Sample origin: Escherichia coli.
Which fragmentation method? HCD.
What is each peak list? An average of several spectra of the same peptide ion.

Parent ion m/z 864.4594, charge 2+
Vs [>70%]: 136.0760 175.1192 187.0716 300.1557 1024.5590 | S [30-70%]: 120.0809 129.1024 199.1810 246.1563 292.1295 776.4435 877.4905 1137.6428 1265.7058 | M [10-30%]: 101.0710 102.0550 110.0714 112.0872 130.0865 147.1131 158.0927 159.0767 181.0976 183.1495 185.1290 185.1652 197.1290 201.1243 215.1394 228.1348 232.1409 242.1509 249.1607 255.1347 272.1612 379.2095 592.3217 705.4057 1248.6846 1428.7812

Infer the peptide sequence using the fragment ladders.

For precursor m/z 864.4594 and charge 2+: neutral mass 1726.904 Da.

Beginning at water plus a proton (19.018), read the y ions from the C-terminus:
y1 175.1192: +156.1014 = R
y2 232.1409: +57.0217 = G
y3 379.2095: +147.0686 = F
y5 592.3217: +213.1122 = maybe G + R, or N + V; order not shown
y6 705.4057: +113.0840 = L/I
y7 776.4435: +71.0378 = A
y8 877.4905: +101.0470 = T
y9 1024.5590: +147.0685 = F
y10 1137.6428: +113.0838 = L/I
y11 1265.7058: +128.0630 = Q
What is left from the last y ion to MH+: 462.21 = a gap that this step does not resolve

b series, N-terminal residue first, counted from a proton (1.007):
b? 187.0716: +186.0643 = maybe W, or A + D, or E + G; order not shown
b? 300.1557: +113.0841 = L/I

Joining the ladders at b 300.1557 and y 1265.7058: 163.06 = Y

Sequence with mass gaps: [186.0643 Da]LYQLFTAL[213.1122 Da]FGR. Any L could be I.

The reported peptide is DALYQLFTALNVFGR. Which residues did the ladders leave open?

The gap of 186.0643 is DA, calculated 186.064.
The gap of 213.1122 is NV, calculated 213.111.
The peptide's calculated mass is 1726.904 Da.

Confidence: 99%
Identified fragments:
175.12	y1
232.14	y2
379.21	y3
592.32	y5
705.41	y6
776.44	y7
877.49	y8
1024.56	y9
1137.64	y10
1265.71	y11
187.07	b2
300.16	b3
158.09	y1-NH3
1248.68	y11-NH3
159.08	a2
272.16	a3
185.13	AL internal
228.13	LN internal
242.15	QL internal
292.13	YQ internal
101.07	imm(Q)
112.09	imm(R-NH3)
120.08	imm(F)
136.08	imm(Y)